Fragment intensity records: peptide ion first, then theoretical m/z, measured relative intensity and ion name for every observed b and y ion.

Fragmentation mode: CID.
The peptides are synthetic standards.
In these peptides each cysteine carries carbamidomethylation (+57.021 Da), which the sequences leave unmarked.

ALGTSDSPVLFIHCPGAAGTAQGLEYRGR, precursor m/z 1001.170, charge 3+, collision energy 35
<peaks>
* 343.198 -> 0.020 b4
* 525.278 -> 0.020 y9^2
* 545.257 -> 0.020 b6
* 551.305 -> 0.040 y4
* 575.802 -> 0.010 y10^2
* 604.313 -> 0.040 y11^2
* 632.289 -> 0.020 b7
* 639.831 -> 0.050 y12^2
* 675.350 -> 0.020 y13^2
* 703.860 -> 0.050 y14^2
* 729.341 -> 0.020 b8
* 749.872 -> 0.010 b14^2
* 752.387 -> 0.360 y15^2
* 793.432 -> 0.020 y6
* 798.398 -> 0.010 b15^2
* 826.909 -> 0.020 b16^2
* 828.410 -> 0.050 b9
* 832.402 -> 0.340 y16^2
* 850.453 -> 0.020 y7
* 862.427 -> 0.020 b17^2
* 900.932 -> 0.520 y17^2
* 926.457 -> 0.050 b19^2
* 941.494 -> 0.080 b10
* 957.474 -> 0.470 y18^2
* 976.980 -> 0.030 b20^2
* 1031.008 -> 0.520 y19^2
* 1049.549 -> 0.010 y9
* 1076.528 -> 0.010 b22^2
* 1087.550 -> 0.300 y20^2
* 1088.562 -> 0.100 b11
* 1137.084 -> 0.040 y21^2
* 1150.596 -> 0.020 y10
* 1161.581 -> 0.010 b24^2
* 1185.610 -> 1.000 y22^2
* 1201.646 -> 0.040 b12
* 1207.618 -> 0.010 y11
* 1229.126 -> 0.640 y23^2
* 1278.655 -> 0.010 y12
* 1286.640 -> 0.340 y24^2
* 1307.634 -> 0.010 b26^2
* 1330.156 -> 0.490 y25^2
* 1338.705 -> 0.060 b13
* 1349.692 -> 0.010 y13
* 1380.680 -> 0.070 y26^2
* 1385.684 -> 0.010 b27^2
* 1409.190 -> 0.420 y27^2
* 1465.733 -> 0.010 y28^2
* 1498.736 -> 0.070 b14
</peaks>

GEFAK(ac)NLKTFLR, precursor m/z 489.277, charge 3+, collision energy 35
<peaks>
* 187.071 -> 0.080 b2
* 334.140 -> 0.030 b3
* 405.177 -> 0.020 b4
* 446.274 -> 0.030 y7^2
* 465.756 -> 0.020 b8^2
* 531.327 -> 0.100 y8^2
* 536.319 -> 0.040 y4
* 566.846 -> 0.230 y9^2
* 575.282 -> 0.020 b5
* 640.380 -> 1.000 y10^2
</peaks>

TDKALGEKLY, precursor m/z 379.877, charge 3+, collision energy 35
<peaks>
* 173.092 -> 0.049 b3^2
* 182.081 -> 0.537 y1
* 217.082 -> 0.219 b2
* 265.153 -> 0.244 b5^2
* 276.655 -> 0.073 y4^2
* 293.663 -> 0.122 b6^2
* 295.165 -> 0.098 y2
* 305.166 -> 0.427 y5^2
* 345.177 -> 0.134 b3
* 358.185 -> 0.232 b7^2
* 361.708 -> 0.293 y6^2
* 416.214 -> 0.110 b4
* 422.232 -> 0.037 b8^2
* 423.260 -> 0.183 y3
* 461.274 -> 0.841 y8^2
* 478.774 -> 0.244 b9^2
* 518.787 -> 1.000 y9^2
* 529.298 -> 0.195 b5
* 552.303 -> 0.171 y4
* 586.320 -> 0.024 b6
* 609.324 -> 0.732 y5
* 793.445 -> 0.012 y7
</peaks>

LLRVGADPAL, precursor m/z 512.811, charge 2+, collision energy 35
<peaks>
* 203.139 -> 0.030 y2
* 227.175 -> 0.020 b2
* 300.192 -> 0.310 y3
* 363.219 -> 0.010 b7^2
* 383.277 -> 0.100 b3
* 399.727 -> 0.070 y8^2
* 411.745 -> 0.100 b8^2
* 415.219 -> 0.060 y4
* 447.264 -> 1.000 b9^2
* 456.269 -> 0.200 y9^2
* 482.345 -> 0.080 b4
* 486.256 -> 0.050 y5
* 539.366 -> 0.020 b5
* 543.277 -> 0.020 y6
* 610.404 -> 0.070 b6
* 642.346 -> 0.050 y7
* 725.430 -> 0.380 b7
* 798.447 -> 0.060 y8
* 822.483 -> 0.030 b8
* 893.520 -> 0.110 b9
* 911.531 -> 0.010 y9
</peaks>

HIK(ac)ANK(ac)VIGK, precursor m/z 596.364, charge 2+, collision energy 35
<peaks>
* 204.134 -> 0.130 y2
* 251.150 -> 0.260 b2
* 303.672 -> 0.030 b5^2
* 317.218 -> 0.190 y3
* 388.724 -> 0.360 b6^2
* 416.287 -> 0.120 y4
* 421.256 -> 0.050 b3
* 438.259 -> 0.050 b7^2
* 471.293 -> 0.030 y8^2
* 492.293 -> 0.050 b4
* 523.311 -> 0.050 b9^2
* 527.835 -> 0.310 y9^2
* 606.336 -> 0.030 b5
* 700.435 -> 0.100 y6
* 771.472 -> 0.340 y7
* 776.441 -> 0.140 b6
* 875.510 -> 0.360 b7
* 941.578 -> 1.000 y8
* 988.594 -> 0.360 b8
* 1045.615 -> 0.170 b9
* 1054.662 -> 0.130 y9
</peaks>

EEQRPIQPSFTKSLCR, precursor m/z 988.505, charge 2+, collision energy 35
<peaks>
* 535.266 -> 0.030 y4
* 543.252 -> 0.100 b4
* 606.804 -> 0.010 b10^2
* 663.361 -> 0.020 y5
* 717.382 -> 0.040 y12^2
* 753.389 -> 0.040 b6
* 764.408 -> 0.040 y6
* 795.433 -> 0.040 y13^2
* 821.433 -> 0.020 b14^2
* 859.462 -> 1.000 y14^2
* 881.448 -> 0.120 b7
* 901.449 -> 0.020 b15^2
* 911.477 -> 0.020 y7
* 923.983 -> 0.490 y15^2
* 1065.532 -> 0.020 b9
* 1095.562 -> 0.200 y9
* 1212.601 -> 0.020 b10
* 1223.620 -> 0.040 y10
* 1313.648 -> 0.030 b11
* 1433.757 -> 0.320 y12
* 1441.743 -> 0.040 b12
* 1641.859 -> 0.010 b14
* 1801.890 -> 0.010 b15
</peaks>

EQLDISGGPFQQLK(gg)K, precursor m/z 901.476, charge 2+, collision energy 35
<peaks>
* 371.193 -> 0.040 b3
* 389.251 -> 0.120 y2
* 486.219 -> 0.060 b4
* 501.790 -> 0.020 y7^2
* 502.335 -> 0.100 y3
* 530.301 -> 0.010 y8^2
* 558.812 -> 0.030 y9^2
* 599.304 -> 0.100 b5
* 602.328 -> 0.050 y10^2
* 630.393 -> 0.130 y4
* 658.870 -> 0.190 y11^2
* 686.336 -> 0.040 b6
* 716.383 -> 0.120 y12^2
* 743.357 -> 0.030 b7
* 758.452 -> 0.090 y5
* 772.925 -> 0.300 y13^2
* 800.378 -> 0.050 b8
* 828.423 -> 0.120 b14^2
* 836.954 -> 0.080 y14^2
* 1002.573 -> 0.290 y7
* 1044.500 -> 0.040 b10
* 1059.595 -> 0.260 y8
* 1116.616 -> 0.580 y9
* 1172.558 -> 0.050 b11
* 1203.648 -> 1.000 y10
* 1300.617 -> 0.050 b12
* 1316.732 -> 0.180 y11
* 1413.701 -> 0.070 b13
* 1431.759 -> 0.110 y12
* 1544.843 -> 0.040 y13
* 1655.839 -> 0.050 b14
</peaks>

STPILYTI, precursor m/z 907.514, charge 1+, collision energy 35
<peaks>
* 399.224 -> 0.040 b4
* 509.297 -> 0.080 y4
* 512.308 -> 0.230 b5
* 675.371 -> 0.500 b6
* 719.434 -> 1.000 y6
* 776.419 -> 0.460 b7
</peaks>

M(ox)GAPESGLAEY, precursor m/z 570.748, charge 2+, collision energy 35
<peaks>
* 182.081 -> 0.300 y1
* 205.064 -> 0.050 b2
* 276.101 -> 0.140 b3
* 311.124 -> 0.360 y2
* 373.154 -> 0.030 b4
* 382.161 -> 0.650 y3
* 495.245 -> 0.110 y4
* 502.197 -> 0.560 b5
* 552.266 -> 0.790 y5
* 589.229 -> 0.070 b6
* 639.298 -> 0.520 y6
* 646.250 -> 0.060 b7
* 759.334 -> 1.000 b8
* 768.341 -> 0.020 y7
* 830.371 -> 0.350 b9
* 865.394 -> 0.260 y8
* 959.414 -> 0.820 b10
* 993.452 -> 0.050 y10
</peaks>